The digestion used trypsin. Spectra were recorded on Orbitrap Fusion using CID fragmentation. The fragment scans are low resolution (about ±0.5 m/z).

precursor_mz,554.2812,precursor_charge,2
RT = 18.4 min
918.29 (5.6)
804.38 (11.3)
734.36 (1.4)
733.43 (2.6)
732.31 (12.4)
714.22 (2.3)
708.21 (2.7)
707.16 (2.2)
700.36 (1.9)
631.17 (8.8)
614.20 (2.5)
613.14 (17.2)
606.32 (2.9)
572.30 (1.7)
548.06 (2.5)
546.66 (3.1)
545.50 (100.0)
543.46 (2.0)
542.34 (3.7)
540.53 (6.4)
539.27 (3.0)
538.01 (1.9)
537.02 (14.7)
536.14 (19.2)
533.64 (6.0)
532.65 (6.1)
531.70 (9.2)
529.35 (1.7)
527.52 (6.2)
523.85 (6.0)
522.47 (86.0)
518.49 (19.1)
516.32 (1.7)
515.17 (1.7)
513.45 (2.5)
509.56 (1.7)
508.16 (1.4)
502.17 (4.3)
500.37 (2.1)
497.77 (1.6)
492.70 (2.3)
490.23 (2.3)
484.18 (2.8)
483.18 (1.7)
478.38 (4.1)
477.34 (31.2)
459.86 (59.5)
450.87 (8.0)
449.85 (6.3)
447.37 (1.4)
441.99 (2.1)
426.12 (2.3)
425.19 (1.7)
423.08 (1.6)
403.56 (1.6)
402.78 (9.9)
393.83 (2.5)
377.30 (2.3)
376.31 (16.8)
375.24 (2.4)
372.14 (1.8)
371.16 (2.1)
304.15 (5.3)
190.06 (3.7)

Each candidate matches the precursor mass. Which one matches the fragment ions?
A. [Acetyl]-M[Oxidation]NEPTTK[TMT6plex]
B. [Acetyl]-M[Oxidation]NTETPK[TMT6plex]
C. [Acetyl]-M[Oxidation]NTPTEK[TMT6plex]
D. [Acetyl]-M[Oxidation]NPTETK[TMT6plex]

Which one? D, [Acetyl]-M[Oxidation]NPTETK[TMT6plex].

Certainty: very strong, 99%
Labelled peaks: y1 at 376.31; y2 at 477.34; y3 at 606.32; y5 at 804.38; y5++ at 402.78; y6++ at 459.86; b1 at 190.06; b2 at 304.15; b4 at 502.17; b5 at 631.17; b6 at 732.31; b4-H2O at 484.18; b5-H2O at 613.14; b6-H2O at 714.22; parent-H2O++ at 545.50; y1 iso1 at 377.30; y2 iso1 at 478.38; b6 iso1 at 733.43